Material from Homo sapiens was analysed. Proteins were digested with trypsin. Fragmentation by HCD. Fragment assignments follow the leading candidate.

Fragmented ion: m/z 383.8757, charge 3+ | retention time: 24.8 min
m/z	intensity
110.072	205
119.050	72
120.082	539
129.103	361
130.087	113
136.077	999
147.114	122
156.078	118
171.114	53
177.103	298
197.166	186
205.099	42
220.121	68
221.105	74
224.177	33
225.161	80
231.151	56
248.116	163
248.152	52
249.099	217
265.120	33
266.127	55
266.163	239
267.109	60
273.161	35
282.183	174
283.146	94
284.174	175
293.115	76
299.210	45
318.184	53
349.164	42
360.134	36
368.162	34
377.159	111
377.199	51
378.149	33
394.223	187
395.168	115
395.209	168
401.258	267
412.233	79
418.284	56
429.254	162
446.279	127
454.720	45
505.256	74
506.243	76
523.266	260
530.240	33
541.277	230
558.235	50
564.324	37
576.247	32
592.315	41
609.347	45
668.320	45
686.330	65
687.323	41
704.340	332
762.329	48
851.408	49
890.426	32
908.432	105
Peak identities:
| m/z | ion |
|---|---|
| 110.072 | imm(H) |
| 120.082 | imm(F) |
| 129.103 | y1-H2O |
| 130.087 | y1-NH3 |
| 136.077 | imm(Y) |
| 147.114 | y1 |
| 171.114 | LG internal |
| 177.103 | GF-CO internal |
| 205.099 | GF internal |
| 224.177 | b2-H2O |
| 225.161 | b2-NH3 |
| 265.120 | YE-CO internal |
| 266.127 | QH internal |
| 266.163 | y2-H2O |
| 282.183 | b3-NH3 |
| 284.174 | y2 |
| 293.115 | YE internal |
| 299.210 | b3 |
| 318.184 | LGF internal |
| 368.162 | GFY internal |
| 377.159 | EQH-H2O internal |
| 394.223 | y3-H2O |
| 395.168 | EQH internal |
| 395.209 | y3-NH3 |
| 412.233 | y3 |
| 418.284 | a4 |
| 429.254 | b4-NH3 |
| 446.279 | b4 |
| 454.720 | y7(2+) |
| 523.266 | y4-H2O |
| 541.277 | y4 |
| 558.235 | YEQH internal |
| 592.315 | b5-NH3 |
| 609.347 | b5 |
| 686.330 | y5-H2O |
| 704.340 | y5 |
| 851.408 | y6 |
| 890.426 | y7-H2O |
| 908.432 | y7 |
Assignment: KLGFYEQHK - 0.99
Precursor error: +6.4 ppm
Backbone bonds with an ion: 7 of 8
Species: Homo sapiens
Observed mass: 1148.605 Da
Order not fixed by the main ion series: K1-L2